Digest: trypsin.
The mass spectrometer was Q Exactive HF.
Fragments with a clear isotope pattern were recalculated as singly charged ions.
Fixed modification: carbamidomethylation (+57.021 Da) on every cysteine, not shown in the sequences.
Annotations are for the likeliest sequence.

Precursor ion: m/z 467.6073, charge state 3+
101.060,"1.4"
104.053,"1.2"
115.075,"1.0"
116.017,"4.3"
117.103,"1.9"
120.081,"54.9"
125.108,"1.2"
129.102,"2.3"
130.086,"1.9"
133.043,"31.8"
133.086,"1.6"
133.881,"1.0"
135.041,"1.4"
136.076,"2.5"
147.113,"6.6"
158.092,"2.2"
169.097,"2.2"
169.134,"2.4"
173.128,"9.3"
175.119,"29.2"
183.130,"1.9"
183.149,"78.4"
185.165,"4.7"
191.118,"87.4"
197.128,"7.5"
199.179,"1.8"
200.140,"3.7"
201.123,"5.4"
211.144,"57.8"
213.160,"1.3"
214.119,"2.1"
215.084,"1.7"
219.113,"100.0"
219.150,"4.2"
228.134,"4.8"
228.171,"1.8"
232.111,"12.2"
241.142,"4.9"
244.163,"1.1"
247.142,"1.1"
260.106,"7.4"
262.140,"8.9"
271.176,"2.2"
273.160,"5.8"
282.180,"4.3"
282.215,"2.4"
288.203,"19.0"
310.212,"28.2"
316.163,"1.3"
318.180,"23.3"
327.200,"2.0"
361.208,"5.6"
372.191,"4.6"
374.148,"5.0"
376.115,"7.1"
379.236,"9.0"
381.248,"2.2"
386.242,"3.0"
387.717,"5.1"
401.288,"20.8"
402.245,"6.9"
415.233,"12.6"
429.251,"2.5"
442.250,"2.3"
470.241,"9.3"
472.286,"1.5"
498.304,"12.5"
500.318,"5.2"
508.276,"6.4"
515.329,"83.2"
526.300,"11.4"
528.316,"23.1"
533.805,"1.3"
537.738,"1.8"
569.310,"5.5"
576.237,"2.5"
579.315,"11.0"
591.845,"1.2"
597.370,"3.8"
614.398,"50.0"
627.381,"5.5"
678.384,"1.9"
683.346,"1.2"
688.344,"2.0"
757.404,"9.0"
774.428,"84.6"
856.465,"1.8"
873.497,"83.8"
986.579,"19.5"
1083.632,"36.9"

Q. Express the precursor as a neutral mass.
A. (m/z − 1.00728) × 3 = 1399.800 Da.

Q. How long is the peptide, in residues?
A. 12 residues in total.

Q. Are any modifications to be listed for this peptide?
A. None to report.

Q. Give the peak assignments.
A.
m/z 175.119: y(1)
m/z 288.203: y(2)
m/z 401.288: y(3)
m/z 515.329: y(4)
m/z 614.398: y(5)
m/z 774.428: y(6)
m/z 387.717: y(6)^2+
m/z 873.497: y(7)
m/z 986.579: y(8)
m/z 1083.632: y(9)
m/z 219.113: b(2)
m/z 318.180: b(3)
m/z 415.233: b(4)
m/z 528.316: b(5)
m/z 627.381: b(6)
m/z 158.092: y(1)-17
m/z 271.176: y(2)-17
m/z 498.304: y(4)-17
m/z 597.370: y(5)-17
m/z 757.404: y(6)-17
m/z 856.465: y(7)-17
m/z 533.805: y(9)-17^2+
m/z 191.118: a(2)
m/z 169.134: VP-28 internal
m/z 183.149: PI-28 internal
m/z 185.165: IV-28 internal
m/z 197.128: VP internal
m/z 200.140: NL-28 internal
m/z 211.144: PI internal
m/z 213.160: IV internal
m/z 214.119: VN internal
m/z 219.150: FV-28 internal
m/z 228.134: NL internal
m/z 232.111: VC-28 internal
m/z 247.142: FV internal
m/z 260.106: VC internal
m/z 310.212: VPI internal
m/z 327.200: VNL internal
m/z 374.148: CVN internal
m/z 470.241: PIVC internal
m/z 569.310: PIVCV internal
m/z 120.081: F immonium
m/z 133.043: C(cam) immonium

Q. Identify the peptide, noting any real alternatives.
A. {"AFVPIVCVNLLR": 0.99}

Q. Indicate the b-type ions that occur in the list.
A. b2, b3, b4, b5 and b6.